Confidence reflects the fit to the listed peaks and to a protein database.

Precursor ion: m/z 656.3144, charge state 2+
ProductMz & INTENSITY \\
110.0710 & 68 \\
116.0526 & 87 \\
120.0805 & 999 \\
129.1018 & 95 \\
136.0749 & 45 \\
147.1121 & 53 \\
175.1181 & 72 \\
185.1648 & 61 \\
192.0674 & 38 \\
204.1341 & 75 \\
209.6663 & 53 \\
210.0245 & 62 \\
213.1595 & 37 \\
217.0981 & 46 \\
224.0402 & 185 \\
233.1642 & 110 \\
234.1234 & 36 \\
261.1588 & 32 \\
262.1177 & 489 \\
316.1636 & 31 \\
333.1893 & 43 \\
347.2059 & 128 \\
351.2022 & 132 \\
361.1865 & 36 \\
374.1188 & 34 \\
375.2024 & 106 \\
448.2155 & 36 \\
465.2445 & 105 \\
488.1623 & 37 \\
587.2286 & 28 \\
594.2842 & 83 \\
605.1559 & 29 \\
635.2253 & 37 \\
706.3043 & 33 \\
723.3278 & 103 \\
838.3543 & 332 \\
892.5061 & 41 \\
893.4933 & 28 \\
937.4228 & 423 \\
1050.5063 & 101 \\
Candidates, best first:
1. GGFIVDEENFGK	almost certain, 99%
Share of listed intensity explained: 81%; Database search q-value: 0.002; Neutral mass: 1310.614 Da; Peptide ends: one end was not made by the enzyme
Fragment assignments: 147.1121 -> y1, 204.1341 -> y2, 351.2022 -> y3, 465.2445 -> y4, 594.2842 -> y5, 723.3278 -> y6, 838.3543 -> y7, 937.4228 -> y8, 1050.5063 -> y9, 262.1177 -> b3, 375.2024 -> b4, 129.1018 -> y1-H2O, 333.1893 -> y3-H2O, 448.2155 -> y4-NH3, 706.3043 -> y6-NH3, 234.1234 -> a3, 347.2059 -> a4, 185.1648 -> IV-CO internal, 213.1595 -> IV internal, 233.1642 -> FI-CO internal, 261.1588 -> FI internal, 374.1188 -> DEE internal, 488.1623 -> DEEN internal, 120.0805 -> imm F

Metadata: Proteolysis: trypsin. Analysis was carried out on Q Exactive HF.